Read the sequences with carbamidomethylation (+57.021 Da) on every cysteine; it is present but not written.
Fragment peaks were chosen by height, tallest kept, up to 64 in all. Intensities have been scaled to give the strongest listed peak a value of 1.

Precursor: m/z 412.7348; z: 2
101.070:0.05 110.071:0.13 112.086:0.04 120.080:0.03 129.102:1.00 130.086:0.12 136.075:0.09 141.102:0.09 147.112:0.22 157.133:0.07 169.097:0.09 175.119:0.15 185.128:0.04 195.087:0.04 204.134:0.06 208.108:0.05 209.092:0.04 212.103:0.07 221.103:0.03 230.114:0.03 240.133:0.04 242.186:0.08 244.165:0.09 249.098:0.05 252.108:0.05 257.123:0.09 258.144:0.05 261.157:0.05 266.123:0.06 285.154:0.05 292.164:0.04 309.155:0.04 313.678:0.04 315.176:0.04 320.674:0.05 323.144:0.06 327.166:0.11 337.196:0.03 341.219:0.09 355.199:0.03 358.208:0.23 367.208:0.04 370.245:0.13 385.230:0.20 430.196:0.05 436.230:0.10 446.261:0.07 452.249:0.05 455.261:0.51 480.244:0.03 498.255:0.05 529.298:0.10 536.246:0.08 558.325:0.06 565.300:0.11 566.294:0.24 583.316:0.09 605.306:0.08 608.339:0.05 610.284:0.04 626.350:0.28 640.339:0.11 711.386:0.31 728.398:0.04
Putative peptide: LAGHGIEK
Confidence: 99%
Mods: none; Precursor mass error: -0.2 ppm; Matched intensity: 42%; Backbone bonds with an ion: 6 of 7; Observed mass: 823.455 Da
Labelled peaks:
110.07,H immonium
129.10,y(1)-18
130.09,y(1)-17
147.11,y(1)
157.13,a(2)
185.13,b(2)
252.11,int(GHG)
258.14,y(2)-18
266.12,int(AGH)
292.16,y(5)(2+)
320.67,y(6)(2+)
323.14,int(AGHG)
436.23,b(5)
446.26,y(4)
566.29,y(5)-17
583.32,y(5)
640.34,y(6)
711.39,y(7)

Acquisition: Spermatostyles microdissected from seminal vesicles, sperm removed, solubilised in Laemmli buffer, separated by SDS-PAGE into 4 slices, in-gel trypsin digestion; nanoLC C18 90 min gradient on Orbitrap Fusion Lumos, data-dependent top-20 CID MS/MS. Experimental condition: organism: Cuerna striata; material: spermatostyles (pooled from several males); extract: SDS-PAGE gel slice, in-gel tryptic digest; fraction: gel slice 4. The digestion used trypsin. MS/MS acquired on Orbitrap Fusion Lumos.